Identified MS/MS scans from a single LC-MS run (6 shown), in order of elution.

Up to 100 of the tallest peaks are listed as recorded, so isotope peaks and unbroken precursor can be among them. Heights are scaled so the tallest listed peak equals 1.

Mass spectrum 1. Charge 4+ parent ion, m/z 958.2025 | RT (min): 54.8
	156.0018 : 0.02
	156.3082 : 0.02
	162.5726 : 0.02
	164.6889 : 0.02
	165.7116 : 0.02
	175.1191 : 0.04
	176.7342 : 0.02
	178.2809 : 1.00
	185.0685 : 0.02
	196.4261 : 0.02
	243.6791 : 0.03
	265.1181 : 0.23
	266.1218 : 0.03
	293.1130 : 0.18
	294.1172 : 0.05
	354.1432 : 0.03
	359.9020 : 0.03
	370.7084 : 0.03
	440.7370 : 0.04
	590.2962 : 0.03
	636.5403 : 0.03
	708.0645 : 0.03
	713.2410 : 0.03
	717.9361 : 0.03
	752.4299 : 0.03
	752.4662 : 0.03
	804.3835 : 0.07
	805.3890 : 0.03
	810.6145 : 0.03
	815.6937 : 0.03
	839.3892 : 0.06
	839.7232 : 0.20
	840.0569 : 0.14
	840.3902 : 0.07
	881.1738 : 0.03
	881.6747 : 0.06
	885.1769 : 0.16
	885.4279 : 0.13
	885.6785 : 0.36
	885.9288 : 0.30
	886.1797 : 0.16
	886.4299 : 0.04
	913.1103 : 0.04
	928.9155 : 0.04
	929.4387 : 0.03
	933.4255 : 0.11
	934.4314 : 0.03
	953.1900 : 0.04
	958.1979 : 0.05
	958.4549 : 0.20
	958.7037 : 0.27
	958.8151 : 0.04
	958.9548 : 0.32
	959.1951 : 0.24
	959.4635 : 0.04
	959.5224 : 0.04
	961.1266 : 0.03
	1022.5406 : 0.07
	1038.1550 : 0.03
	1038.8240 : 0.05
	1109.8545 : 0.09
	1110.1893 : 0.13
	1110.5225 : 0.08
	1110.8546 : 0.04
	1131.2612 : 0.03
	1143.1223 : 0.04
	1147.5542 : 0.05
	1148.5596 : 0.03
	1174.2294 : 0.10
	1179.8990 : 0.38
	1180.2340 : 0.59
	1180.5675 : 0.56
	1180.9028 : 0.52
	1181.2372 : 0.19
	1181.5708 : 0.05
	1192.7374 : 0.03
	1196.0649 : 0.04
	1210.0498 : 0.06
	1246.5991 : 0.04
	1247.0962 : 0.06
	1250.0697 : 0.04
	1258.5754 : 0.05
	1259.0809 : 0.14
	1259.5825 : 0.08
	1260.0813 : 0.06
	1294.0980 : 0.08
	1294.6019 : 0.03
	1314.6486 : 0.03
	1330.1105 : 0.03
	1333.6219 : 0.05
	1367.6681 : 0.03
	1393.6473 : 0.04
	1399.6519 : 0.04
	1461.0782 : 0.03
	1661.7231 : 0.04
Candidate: YEPLSQGFLHAAPPDIYRNPDDADTLESANEIDR
Assignment confidence: 0.90
Assigned peaks:
mz,ion
175.12,y1
804.38,y7
933.43,y8
1147.55,y10
1333.62,y12
1210.05,y21²⁺
1258.58,y22²⁺
839.39,y22³⁺
1294.10,y23²⁺
1038.16,y28³⁺
1109.85,y30³⁺
1179.90,y32³⁺
885.18,y32⁴⁺
293.11,b2
1314.65,b12
1250.07,y22-NH3²⁺
265.12,a2
958.20,prec⁴⁺
266.12,a2 M+1
294.12,b2 M+1
805.39,y7 M+1
885.43,y32⁴⁺ M+1
885.68,y32⁴⁺ M+2
885.93,y32⁴⁺ M+3
934.43,y8 M+1
958.45,prec⁴⁺ M+1
958.70,prec⁴⁺ M+2
958.95,prec⁴⁺ M+3
1110.19,y30³⁺ M+1
1110.52,y30³⁺ M+2
1110.85,y30³⁺ M+3
1148.56,y10 M+1
1180.23,y32³⁺ M+1
1180.57,y32³⁺ M+2
1180.90,y32³⁺ M+3
1259.08,y22²⁺ M+1
1259.58,y22²⁺ M+2
1260.08,y22²⁺ M+3
1294.60,y23²⁺ M+1

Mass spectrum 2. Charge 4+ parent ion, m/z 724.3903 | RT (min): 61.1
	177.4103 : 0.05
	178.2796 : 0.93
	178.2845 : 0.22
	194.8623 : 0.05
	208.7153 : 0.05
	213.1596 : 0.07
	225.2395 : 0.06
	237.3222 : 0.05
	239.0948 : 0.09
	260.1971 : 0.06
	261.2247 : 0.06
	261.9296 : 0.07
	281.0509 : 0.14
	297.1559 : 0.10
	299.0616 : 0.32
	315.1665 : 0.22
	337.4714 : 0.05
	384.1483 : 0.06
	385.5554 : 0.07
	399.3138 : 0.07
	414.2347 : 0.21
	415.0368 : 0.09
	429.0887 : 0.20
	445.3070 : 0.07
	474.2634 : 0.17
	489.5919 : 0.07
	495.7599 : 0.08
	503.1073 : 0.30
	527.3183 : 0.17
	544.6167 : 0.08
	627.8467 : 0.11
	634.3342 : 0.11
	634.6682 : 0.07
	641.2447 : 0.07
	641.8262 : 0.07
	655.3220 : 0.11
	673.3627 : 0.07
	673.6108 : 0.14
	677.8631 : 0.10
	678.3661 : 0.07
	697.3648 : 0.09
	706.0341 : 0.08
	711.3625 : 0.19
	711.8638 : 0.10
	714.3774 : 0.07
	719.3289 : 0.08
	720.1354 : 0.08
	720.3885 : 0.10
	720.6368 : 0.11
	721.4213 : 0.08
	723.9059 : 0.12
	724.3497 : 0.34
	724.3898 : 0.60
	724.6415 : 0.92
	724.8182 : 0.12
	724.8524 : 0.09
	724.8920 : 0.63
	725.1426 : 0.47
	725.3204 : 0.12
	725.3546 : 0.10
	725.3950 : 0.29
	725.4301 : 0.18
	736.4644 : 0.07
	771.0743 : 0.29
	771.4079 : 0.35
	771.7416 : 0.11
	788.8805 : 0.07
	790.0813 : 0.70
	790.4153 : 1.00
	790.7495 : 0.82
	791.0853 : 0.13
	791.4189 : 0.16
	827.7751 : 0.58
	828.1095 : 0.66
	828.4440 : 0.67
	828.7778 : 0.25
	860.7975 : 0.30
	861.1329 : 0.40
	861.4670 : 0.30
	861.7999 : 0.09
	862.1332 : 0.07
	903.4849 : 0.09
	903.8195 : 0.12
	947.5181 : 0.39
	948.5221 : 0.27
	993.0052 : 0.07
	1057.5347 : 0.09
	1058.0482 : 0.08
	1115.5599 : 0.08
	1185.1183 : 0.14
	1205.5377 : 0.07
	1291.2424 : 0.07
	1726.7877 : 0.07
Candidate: VSQVLGPVVDVRFEDGHLPEIYNAIK
Assignment confidence: 0.90
Assigned peaks:
mz,ion
260.20,y2
721.42,y6
947.52,y8
474.26,y8²⁺
627.85,y11²⁺
634.33,y16³⁺
771.07,y20³⁺
790.08,y21³⁺
827.78,y22³⁺
860.80,y23³⁺
903.48,y24³⁺
677.86,y24⁴⁺
315.17,b3
414.23,b4
527.32,b5
297.16,b3-H2O
720.14,prec-NH3⁴⁺
724.39,prec⁴⁺
213.16,int. VL
634.67,y16³⁺ M+1
720.39,prec-NH3⁴⁺ M+1
720.64,prec-NH3⁴⁺ M+2
724.64,prec⁴⁺ M+1
724.89,prec⁴⁺ M+2
725.14,prec⁴⁺ M+3
771.41,y20³⁺ M+1
771.74,y20³⁺ M+2
790.42,y21³⁺ M+1
790.75,y21³⁺ M+2
791.09,y21³⁺ M+3
828.11,y22³⁺ M+1
828.44,y22³⁺ M+2
828.78,y22³⁺ M+3
861.13,y23³⁺ M+1
861.47,y23³⁺ M+2
861.80,y23³⁺ M+3
903.82,y24³⁺ M+1
948.52,y8 M+1

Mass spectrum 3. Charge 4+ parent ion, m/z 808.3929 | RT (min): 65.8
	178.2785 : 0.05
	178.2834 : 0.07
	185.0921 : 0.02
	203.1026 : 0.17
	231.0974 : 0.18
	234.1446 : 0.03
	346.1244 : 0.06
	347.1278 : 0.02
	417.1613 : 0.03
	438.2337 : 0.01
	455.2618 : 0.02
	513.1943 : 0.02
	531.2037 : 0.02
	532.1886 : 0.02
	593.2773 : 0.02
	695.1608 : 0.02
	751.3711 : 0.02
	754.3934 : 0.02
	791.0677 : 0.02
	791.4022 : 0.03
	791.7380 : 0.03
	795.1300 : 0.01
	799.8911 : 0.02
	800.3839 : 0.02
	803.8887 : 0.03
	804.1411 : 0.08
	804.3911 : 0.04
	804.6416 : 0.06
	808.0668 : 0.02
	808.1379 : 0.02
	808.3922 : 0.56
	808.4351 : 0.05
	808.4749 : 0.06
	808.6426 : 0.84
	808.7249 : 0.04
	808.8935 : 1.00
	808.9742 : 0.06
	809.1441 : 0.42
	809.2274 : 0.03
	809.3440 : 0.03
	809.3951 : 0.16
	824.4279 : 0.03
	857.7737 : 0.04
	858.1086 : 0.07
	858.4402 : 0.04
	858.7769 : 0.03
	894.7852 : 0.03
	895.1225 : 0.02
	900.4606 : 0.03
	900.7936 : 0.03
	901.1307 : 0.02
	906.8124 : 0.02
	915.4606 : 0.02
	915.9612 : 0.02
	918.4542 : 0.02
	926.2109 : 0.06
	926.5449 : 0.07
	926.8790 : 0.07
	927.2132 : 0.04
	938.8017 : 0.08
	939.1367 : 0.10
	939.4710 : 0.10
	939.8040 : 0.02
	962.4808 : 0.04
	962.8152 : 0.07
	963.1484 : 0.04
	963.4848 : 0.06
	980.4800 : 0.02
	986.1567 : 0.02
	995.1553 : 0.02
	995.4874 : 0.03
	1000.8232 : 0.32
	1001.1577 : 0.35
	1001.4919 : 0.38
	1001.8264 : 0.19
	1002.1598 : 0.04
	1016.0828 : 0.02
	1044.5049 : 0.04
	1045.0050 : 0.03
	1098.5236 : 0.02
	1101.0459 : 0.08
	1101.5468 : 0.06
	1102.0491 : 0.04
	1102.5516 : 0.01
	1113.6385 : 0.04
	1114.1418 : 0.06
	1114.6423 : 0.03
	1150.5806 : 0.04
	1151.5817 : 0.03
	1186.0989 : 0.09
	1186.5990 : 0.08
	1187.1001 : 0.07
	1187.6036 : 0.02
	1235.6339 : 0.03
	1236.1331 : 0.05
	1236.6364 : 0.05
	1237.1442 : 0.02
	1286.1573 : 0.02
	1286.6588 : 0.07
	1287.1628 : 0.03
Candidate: TEDADQTVAVLEEYKDALEFEKIETESK
Assignment confidence: 0.99
Assigned peaks:
mz,ion
234.14,y2
593.28,y5
915.46,y15²⁺
1044.50,y17²⁺
1101.05,y18²⁺
1150.58,y19²⁺
1186.10,y20²⁺
791.07,y20³⁺
1235.63,y21²⁺
1286.16,y22²⁺
857.77,y22³⁺
900.46,y23³⁺
938.80,y24³⁺
962.48,y25³⁺
1000.82,y26³⁺
231.10,b2
346.12,b3
417.16,b4
532.19,b5
203.10,a2
803.89,prec-H2O⁴⁺
804.14,prec-NH3⁴⁺
808.39,prec⁴⁺
347.13,b3 M+1
791.40,y20³⁺ M+1
791.74,y20³⁺ M+2
804.39,prec-NH3⁴⁺ M+1
804.64,prec-NH3⁴⁺ M+2
808.64,prec⁴⁺ M+1
808.89,prec⁴⁺ M+2
809.14,prec⁴⁺ M+3
858.11,y22³⁺ M+1
858.44,y22³⁺ M+2
858.78,y22³⁺ M+3
900.79,y23³⁺ M+1
901.13,y23³⁺ M+2
915.96,y15²⁺ M+1
939.14,y24³⁺ M+1
939.47,y24³⁺ M+2
939.80,y24³⁺ M+3
962.82,y25³⁺ M+1
963.15,y25³⁺ M+2
963.48,y25³⁺ M+3
1001.16,y26³⁺ M+1
1001.49,y26³⁺ M+2
1001.83,y26³⁺ M+3
1045.01,y17²⁺ M+1
1101.55,y18²⁺ M+1
1102.05,y18²⁺ M+2
1102.55,y18²⁺ M+3
1186.60,y20²⁺ M+1
1187.10,y20²⁺ M+2
1187.60,y20²⁺ M+3
1236.13,y21²⁺ M+1
1236.64,y21²⁺ M+2
1237.14,y21²⁺ M+3

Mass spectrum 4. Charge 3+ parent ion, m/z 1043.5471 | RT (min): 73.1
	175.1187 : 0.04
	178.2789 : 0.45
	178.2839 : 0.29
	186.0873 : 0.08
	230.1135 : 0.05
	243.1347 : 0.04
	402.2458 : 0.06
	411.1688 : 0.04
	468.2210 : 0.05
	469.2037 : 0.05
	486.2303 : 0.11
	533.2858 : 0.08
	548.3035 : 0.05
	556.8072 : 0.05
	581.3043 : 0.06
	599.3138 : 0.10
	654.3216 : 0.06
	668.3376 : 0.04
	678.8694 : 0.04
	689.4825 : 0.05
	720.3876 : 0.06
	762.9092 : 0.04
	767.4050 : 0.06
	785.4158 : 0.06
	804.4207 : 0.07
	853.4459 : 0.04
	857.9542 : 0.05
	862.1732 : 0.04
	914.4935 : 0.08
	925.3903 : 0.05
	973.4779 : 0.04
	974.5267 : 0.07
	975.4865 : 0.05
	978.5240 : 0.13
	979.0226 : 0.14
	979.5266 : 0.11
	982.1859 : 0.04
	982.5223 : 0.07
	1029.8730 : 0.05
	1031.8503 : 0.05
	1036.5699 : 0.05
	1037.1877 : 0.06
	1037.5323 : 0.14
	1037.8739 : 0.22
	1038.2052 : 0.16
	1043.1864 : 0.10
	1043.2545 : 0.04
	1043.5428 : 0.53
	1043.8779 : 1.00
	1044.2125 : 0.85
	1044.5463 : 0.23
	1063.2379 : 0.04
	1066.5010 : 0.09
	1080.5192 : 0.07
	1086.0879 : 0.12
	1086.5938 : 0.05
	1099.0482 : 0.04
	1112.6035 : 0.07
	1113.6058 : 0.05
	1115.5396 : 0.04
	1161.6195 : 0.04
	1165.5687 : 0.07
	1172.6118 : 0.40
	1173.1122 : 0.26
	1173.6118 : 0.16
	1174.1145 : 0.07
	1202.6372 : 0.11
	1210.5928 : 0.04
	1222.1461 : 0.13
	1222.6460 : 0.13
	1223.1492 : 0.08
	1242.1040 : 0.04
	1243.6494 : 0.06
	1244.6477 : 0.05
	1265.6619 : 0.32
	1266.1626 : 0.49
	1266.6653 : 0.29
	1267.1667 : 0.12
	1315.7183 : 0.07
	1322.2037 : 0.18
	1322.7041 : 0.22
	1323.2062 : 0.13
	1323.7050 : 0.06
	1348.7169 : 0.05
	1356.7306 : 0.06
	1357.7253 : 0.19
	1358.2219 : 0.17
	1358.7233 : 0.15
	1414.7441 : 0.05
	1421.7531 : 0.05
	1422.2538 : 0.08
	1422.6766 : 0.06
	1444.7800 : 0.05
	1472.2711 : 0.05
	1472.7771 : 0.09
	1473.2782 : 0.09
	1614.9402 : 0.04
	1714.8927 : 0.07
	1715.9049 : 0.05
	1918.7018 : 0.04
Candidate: GQTQALSVC[+71.0371]TLGALGDVQILDGLGVEESKR
Assignment confidence: 0.90
Assigned peaks:
mz,ion
175.12,y1
804.42,y7
974.53,y9
1202.64,y11
1315.72,y12
1714.89,y16
857.95,y16²⁺
914.49,y17²⁺
978.52,y19²⁺
1172.61,y22²⁺
1222.15,y23²⁺
1265.66,y24²⁺
1322.20,y25²⁺
1357.73,y26²⁺
1421.75,y27²⁺
1472.27,y28²⁺
186.09,b2
486.23,b5
599.31,b6
785.42,b8
1414.74,b14
1348.72,y26-H2O²⁺
468.22,b5-H2O
469.20,b5-NH3
581.30,b6-H2O
668.34,b7-H2O
767.41,b8-H2O
1043.54,prec³⁺
230.11,int. QT
979.02,y19²⁺ M+1
979.53,y19²⁺ M+2
1043.88,prec³⁺ M+1
1044.21,prec³⁺ M+2
1044.55,prec³⁺ M+3
1173.11,y22²⁺ M+1
1173.61,y22²⁺ M+2
1174.11,y22²⁺ M+3
1222.65,y23²⁺ M+1
1223.15,y23²⁺ M+2
1266.16,y24²⁺ M+1
1266.67,y24²⁺ M+2
1267.17,y24²⁺ M+3
1322.70,y25²⁺ M+1
1323.21,y25²⁺ M+2
1323.71,y25²⁺ M+3
1358.22,y26²⁺ M+1
1358.72,y26²⁺ M+2
1422.25,y27²⁺ M+1
1472.78,y28²⁺ M+1
1473.28,y28²⁺ M+2
1715.90,y16 M+1

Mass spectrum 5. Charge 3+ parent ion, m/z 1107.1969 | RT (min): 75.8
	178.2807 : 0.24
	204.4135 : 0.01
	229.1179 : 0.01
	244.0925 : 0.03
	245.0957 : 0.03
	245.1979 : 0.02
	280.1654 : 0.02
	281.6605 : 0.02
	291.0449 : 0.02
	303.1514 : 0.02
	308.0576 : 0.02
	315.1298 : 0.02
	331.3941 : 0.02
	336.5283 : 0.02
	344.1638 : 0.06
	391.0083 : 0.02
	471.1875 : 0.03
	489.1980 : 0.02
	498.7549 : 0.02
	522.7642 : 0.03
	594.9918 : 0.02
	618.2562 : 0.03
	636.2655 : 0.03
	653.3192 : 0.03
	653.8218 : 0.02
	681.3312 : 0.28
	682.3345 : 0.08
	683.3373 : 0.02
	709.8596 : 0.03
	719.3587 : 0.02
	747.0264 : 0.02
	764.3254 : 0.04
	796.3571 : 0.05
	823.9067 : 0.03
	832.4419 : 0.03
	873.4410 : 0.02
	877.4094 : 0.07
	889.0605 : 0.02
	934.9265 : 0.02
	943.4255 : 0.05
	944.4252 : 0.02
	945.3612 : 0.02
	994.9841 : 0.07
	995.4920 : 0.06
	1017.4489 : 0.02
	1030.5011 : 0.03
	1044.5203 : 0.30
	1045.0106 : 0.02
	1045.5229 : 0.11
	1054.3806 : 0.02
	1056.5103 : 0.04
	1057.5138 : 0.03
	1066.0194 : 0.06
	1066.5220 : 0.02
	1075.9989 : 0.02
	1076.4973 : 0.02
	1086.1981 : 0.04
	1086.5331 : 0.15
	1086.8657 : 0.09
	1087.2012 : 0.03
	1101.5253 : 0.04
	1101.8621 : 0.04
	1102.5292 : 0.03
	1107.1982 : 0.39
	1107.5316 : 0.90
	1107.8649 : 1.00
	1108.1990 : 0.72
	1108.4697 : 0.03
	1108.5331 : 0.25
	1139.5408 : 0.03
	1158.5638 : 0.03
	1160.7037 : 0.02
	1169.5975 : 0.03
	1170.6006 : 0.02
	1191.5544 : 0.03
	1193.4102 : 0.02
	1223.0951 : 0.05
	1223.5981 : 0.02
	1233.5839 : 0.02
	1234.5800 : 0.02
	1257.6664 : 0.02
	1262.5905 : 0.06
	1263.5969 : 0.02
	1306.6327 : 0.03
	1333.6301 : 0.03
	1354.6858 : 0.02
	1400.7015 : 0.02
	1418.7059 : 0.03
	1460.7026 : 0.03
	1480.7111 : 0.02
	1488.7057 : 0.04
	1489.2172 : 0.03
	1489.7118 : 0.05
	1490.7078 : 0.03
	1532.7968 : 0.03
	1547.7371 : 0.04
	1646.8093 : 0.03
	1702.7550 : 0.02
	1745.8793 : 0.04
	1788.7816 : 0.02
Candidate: M[+15.9949]PVGPIQANAYFLISDDQC[+71.0371]LIFDPGGEGHK
Assignment confidence: 0.90
Assigned peaks:
mz,ion
681.33,y7
796.36,y8
943.43,y9
1056.51,y10
1169.60,y11
1788.78,y16
1488.71,y27²⁺
344.16,b3
1158.56,b11
1418.71,b13
280.17,b3-CH4SO
1400.70,b13-H2O
1101.53,prec-NH3³⁺
1107.20,prec³⁺
244.09,int. GGE
682.33,y7 M+1
683.34,y7 M+2
944.43,y9 M+1
1057.51,y10 M+1
1101.86,prec-NH3³⁺ M+1
1107.53,prec³⁺ M+1
1107.86,prec³⁺ M+2
1108.20,prec³⁺ M+3
1170.60,y11 M+1
1489.22,y27²⁺ M+1
1489.71,y27²⁺ M+2

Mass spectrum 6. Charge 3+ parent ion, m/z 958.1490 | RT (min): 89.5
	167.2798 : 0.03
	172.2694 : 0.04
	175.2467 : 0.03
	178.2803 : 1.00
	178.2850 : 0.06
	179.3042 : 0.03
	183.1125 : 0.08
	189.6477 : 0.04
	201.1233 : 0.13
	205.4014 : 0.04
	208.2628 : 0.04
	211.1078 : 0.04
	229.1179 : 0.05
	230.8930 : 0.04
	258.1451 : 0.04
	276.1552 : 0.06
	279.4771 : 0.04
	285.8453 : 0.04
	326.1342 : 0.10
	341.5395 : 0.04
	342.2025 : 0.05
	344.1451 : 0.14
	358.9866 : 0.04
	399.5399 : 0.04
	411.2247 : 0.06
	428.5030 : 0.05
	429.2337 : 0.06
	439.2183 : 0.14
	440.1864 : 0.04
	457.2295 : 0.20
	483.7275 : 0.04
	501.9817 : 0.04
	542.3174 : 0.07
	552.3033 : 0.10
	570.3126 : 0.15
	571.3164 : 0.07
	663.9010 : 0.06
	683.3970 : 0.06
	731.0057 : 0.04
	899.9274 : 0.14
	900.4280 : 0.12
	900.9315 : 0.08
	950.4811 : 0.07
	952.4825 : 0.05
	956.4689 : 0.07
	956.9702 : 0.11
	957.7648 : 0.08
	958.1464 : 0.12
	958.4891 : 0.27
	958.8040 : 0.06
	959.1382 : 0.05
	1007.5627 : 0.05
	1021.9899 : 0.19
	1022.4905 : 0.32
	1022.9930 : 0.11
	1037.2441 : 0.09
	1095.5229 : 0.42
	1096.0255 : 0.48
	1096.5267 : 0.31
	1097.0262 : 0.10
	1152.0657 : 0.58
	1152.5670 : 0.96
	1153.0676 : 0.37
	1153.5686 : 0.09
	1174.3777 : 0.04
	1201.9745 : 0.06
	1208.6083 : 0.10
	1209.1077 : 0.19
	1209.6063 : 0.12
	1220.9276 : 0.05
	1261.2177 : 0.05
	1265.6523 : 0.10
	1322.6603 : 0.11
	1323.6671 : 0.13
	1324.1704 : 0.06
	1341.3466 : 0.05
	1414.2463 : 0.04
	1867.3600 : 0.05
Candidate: EVDLILFMINAEEGYGKGDEFIIEK
Assignment confidence: 0.90
Assigned peaks:
mz,ion
276.16,y2
950.48,y8
899.93,y16²⁺
956.47,y17²⁺
1021.99,y18²⁺
1095.52,y19²⁺
1152.07,y20²⁺
1208.61,y21²⁺
1322.66,y23²⁺
229.12,b2
344.15,b3
457.23,b4
570.31,b5
683.40,b6
258.15,y2-H2O
211.11,b2-H2O
326.13,b3-H2O
439.22,b4-H2O
552.30,b5-H2O
201.12,a2
429.23,a4
542.32,a5
958.15,prec³⁺
342.20,int. DLI
571.32,b5 M+1
900.43,y16²⁺ M+1
900.93,y16²⁺ M+2
956.97,y17²⁺ M+1
958.49,prec³⁺ M+1
1022.49,y18²⁺ M+1
1022.99,y18²⁺ M+2
1096.03,y19²⁺ M+1
1096.53,y19²⁺ M+2
1097.03,y19²⁺ M+3
1152.57,y20²⁺ M+1
1153.07,y20²⁺ M+2
1153.57,y20²⁺ M+3
1209.11,y21²⁺ M+1
1209.61,y21²⁺ M+2

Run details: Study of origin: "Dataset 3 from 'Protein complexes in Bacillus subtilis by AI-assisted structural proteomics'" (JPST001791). This sample is of Bacillus subtilis subsp. subtilis str. 168 origin. Conditions of this sample: strain: 168; material: cells, soluble proteome; treatment: in-cell crosslinking with DSSO; extract: crosslinked peptides enriched by cation exchange and size exclusion chromatography. The sample was digested using trypsin. Instrument: Orbitrap Fusion Lumos.